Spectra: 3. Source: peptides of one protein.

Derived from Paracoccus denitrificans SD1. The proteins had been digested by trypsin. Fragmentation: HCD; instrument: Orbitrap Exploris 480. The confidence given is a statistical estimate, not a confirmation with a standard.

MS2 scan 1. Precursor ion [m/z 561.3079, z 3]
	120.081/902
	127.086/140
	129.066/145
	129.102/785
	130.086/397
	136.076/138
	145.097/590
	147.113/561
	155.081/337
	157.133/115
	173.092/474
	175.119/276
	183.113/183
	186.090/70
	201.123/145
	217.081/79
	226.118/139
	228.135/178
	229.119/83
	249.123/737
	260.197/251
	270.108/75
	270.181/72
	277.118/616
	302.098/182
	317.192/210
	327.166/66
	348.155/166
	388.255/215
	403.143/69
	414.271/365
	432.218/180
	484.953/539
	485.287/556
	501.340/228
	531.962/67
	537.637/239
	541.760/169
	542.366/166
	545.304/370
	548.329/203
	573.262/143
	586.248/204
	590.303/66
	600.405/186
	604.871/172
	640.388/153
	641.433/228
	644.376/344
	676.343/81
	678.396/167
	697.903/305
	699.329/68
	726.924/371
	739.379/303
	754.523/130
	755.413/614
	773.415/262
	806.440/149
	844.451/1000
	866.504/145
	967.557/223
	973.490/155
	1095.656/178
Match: ATDDALKTEHVLGALK (99%)
Peak annotations:
- 129.102: y(1)-H2O
- 755.413: y(14)++
- 145.097: a(2)
- 147.113: y(1)
- 173.092: b(2)
- 130.086: y(1)-NH3
- 414.271: internal ALKT
- 155.081: b(2)-H2O
- 697.903: y(13)++
- 260.197: y(2)
- 501.340: y(5)
- 967.557: y(9)
- 388.255: y(4)
- 548.329: y(10)++
- 600.405: y(6)
- 302.098: internal DDA
- 1095.656: y(10)
- 604.871: y(11)++
- 541.760: b(10)++
- 640.388: y(12)++
- 866.504: y(8)
- 676.343: b(13)++
- 270.108: b(3)-H2O
- 270.181: internal VLG
- 403.143: b(4)
Probably mixed in: FEAEVLDAAR [z=2] - y(1) 175.119, b(2) 277.118, y(3) 317.192, b(3) 348.155, y(4) 432.218, y(5) 545.304, y(6) 644.376, y(7) 773.415, y(8) 844.451, y(9) 973.490

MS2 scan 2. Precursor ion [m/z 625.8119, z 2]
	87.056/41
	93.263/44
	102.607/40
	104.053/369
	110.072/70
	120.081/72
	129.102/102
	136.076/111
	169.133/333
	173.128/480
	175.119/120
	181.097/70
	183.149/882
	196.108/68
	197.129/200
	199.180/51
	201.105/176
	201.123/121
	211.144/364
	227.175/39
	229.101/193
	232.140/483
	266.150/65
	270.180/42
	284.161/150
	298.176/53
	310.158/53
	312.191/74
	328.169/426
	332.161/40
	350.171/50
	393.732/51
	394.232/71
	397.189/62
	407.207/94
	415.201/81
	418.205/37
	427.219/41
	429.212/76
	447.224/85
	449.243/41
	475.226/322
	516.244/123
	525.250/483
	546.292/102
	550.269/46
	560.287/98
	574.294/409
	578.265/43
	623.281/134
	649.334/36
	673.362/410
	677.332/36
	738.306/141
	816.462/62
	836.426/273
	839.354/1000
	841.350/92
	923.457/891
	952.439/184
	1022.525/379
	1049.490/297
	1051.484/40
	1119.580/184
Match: MPVSYVVGADGR (99%)
Peak annotations:
- 923.457: y(9)
- 232.140: y(2)
- 328.169: b(3)
- 673.362: y(7)
- 574.294: y(6)
- 1022.525: y(10)
- 104.053: immonium M
- 169.133: internal PV-CO
- 475.226: y(5)
- 836.426: y(8)
- 197.129: internal PV
- 229.101: b(2)
- 1119.580: y(11)
- 201.105: a(2)
- 284.161: internal PVS
- 175.119: y(1)
- 136.076: immonium Y
- 546.292: internal PVSYV
- 447.224: internal PVSY
- 415.201: b(4)
- 266.150: internal PVS-H2O
- 397.189: b(4)-H2O
- 310.158: b(3)-H2O
- 350.171: internal VSY
- 550.269: a(5)
- 578.265: b(5)
- 449.243: internal VSYV
- 332.161: internal VSY-H2O
- 418.205: y(4)
- 649.334: a(6)
- 677.332: b(6)
Probably mixed in: SLPITDTDMTR [z=2] - b(2) 201.123, b(3) 298.176, y(3) 407.207, y(5) 623.281, y(6) 738.306, y(7) 839.354, y(8) 952.439, y(9) 1049.490

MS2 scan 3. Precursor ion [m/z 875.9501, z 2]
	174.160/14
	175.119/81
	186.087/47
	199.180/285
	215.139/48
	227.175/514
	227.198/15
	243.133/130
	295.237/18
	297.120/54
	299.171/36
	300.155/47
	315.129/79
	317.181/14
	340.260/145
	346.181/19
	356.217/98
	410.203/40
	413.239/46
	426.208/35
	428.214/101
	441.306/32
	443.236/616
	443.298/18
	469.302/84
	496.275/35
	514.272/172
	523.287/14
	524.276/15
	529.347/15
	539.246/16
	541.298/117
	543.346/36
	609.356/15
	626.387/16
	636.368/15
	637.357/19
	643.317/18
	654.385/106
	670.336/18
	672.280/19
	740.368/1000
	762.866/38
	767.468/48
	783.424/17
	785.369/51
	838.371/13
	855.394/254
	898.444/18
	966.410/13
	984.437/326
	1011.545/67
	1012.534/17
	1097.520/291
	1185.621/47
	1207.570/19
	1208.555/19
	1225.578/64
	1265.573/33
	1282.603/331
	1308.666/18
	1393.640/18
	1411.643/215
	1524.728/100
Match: ILLEGQLEDPEAPGNR (99%)
Peak annotations:
- 740.368: y(7)
- 443.236: y(4)
- 227.175: b(2)
- 1282.603: y(12)
- 984.437: y(9)
- 1097.520: y(10)
- 199.180: a(2)
- 855.394: y(8)
- 1411.643: y(13)
- 514.272: y(5)
- 340.260: b(3)
- 243.133: internal LE
- 654.385: b(6)
- 428.214: internal LEGQ
- 1524.728: y(14)
- 356.217: internal LLE
- 469.302: b(4)
- 175.119: y(1)
- 315.129: internal EGQ
- 1225.578: y(11)
- 297.120: internal EGQ-H2O
- 767.468: b(7)
- 215.139: internal LE-CO
- 300.155: internal LEG
- 186.087: internal GQ
- 413.239: internal LLEG
- 762.866: y(14)++
- 299.171: internal GQL
- 426.208: y(4)-NH3
- 1265.573: y(12)-NH3
- 441.306: a(4)
- 637.357: b(6)-NH3
- 346.181: y(3)
- 1208.555: y(11)-NH3
- 1207.570: y(11)-H2O
- 1308.666: b(12)
- 643.317: y(6)
- 1393.640: y(13)-H2O
- 626.387: a(6)
- 636.368: b(6)-H2O
- 838.371: y(8)-NH3

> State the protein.
DEAD/DEAH box helicase domain protein (Pden_1527, A1B283).